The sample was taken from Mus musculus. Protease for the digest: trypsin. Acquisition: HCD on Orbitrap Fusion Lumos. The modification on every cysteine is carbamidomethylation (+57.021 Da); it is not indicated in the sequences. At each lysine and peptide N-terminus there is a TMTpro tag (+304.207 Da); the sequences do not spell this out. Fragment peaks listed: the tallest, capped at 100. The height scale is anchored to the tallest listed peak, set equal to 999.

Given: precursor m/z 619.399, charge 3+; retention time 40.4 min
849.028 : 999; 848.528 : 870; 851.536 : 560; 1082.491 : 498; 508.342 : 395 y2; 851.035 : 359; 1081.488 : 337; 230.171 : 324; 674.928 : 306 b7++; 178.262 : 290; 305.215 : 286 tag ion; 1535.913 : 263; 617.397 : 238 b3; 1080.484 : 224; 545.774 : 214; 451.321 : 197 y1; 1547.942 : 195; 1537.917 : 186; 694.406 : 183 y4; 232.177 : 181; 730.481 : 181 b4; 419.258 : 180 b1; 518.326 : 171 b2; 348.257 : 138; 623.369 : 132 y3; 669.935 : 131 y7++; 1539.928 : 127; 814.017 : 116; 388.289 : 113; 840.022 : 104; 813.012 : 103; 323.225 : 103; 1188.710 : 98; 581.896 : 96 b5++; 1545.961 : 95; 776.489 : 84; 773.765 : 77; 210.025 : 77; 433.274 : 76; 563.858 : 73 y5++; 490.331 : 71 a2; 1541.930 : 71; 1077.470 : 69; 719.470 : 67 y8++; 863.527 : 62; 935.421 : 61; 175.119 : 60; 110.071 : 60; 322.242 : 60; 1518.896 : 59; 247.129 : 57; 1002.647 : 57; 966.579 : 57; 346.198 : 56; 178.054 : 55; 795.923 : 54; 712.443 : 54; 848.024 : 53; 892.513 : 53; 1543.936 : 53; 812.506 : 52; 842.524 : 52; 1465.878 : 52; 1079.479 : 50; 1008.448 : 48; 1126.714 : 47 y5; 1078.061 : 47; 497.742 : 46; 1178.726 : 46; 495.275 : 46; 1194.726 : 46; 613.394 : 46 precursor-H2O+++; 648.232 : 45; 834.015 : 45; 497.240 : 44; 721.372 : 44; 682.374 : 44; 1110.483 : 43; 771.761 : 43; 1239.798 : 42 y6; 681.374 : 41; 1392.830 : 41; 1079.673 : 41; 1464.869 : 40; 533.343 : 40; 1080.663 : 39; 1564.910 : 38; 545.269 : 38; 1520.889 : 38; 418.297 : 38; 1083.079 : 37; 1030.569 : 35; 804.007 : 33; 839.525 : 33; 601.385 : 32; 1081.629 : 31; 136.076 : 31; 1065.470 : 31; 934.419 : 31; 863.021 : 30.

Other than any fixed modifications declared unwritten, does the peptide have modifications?
None.

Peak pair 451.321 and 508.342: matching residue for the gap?
A residue mass of 57.021, that of glycine (G), matches the observed gap of 57.021.

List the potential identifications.
NVVIKADGK, probability 99%

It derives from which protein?
Titin (Ttn, A2ASS6), residues 13851 to 13859.

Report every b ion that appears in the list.
b1, b2, b3, b4, b5 and b7.

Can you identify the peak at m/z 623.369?
Peak m/z 623.369 -> y3: the last 3 residues (DGK), charge 1+.

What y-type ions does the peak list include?
y1, y2, y3, y4, y5, y6, y7 and y8.